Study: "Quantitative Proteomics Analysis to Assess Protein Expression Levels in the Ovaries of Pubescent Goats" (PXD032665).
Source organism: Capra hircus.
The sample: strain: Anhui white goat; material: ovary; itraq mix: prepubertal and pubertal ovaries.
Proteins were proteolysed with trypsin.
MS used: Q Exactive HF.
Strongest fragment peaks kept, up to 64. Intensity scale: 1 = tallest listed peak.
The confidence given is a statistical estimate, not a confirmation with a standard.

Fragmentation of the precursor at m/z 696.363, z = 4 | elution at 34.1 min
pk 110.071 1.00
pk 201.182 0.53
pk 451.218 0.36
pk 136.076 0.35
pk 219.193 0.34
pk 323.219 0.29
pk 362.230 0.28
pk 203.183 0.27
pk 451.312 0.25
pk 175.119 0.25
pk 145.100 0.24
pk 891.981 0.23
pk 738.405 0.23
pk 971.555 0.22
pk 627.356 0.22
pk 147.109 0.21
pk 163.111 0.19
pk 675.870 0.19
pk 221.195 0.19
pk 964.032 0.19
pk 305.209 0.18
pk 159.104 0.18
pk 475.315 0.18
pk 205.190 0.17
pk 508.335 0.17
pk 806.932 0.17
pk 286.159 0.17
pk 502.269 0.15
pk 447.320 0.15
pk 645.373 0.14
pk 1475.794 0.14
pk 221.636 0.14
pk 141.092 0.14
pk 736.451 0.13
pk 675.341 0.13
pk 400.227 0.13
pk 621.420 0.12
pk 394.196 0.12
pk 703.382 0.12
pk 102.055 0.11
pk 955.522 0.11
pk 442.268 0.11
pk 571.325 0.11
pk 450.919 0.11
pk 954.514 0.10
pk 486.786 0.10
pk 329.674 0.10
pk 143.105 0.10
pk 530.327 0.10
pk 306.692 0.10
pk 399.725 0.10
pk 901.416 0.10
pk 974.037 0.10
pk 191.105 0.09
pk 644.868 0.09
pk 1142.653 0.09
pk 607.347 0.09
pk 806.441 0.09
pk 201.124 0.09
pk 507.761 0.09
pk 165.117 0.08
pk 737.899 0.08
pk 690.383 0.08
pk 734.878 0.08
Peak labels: 175.119 [y1+ +R], 627.356 [y5+], 530.327 [y6++ +K[+304.2054]], 703.382 [y9++ +AC[+57.0215]D], 442.268 [b1+ +[+304.2054]-H], 221.636 [b1++], 571.325 [b2+ +E], 286.159 [b2++], 329.674 [b3++ +S], 394.196 [b4++ +E], 901.416 [b5+ +N], 451.218 [b5++], 507.761 [b6++ +L], 102.055 [imm. E], 110.071 [imm. H], 136.076 [imm. Y], 305.209 [tag ion]
Peptide call: [+304.2054]-HESENLYSIAC[+57.0215]DK[+304.2054]PQQVR
ID confidence: secure
Other possibilities: -
Chemical formula: C105[13C]14H192N34[15N]2O38S; Theoretical neutral mass: 2781.4329 Da; Backbone bonds with an ion: 10 of 17; Source protein: Collagen type VI alpha 2 chain (COL6A2, A0A8C2P5N3); Protein's organism: Capra hircus; Order not shown by the fragments: Y7-I9, A10-D12, P14-V17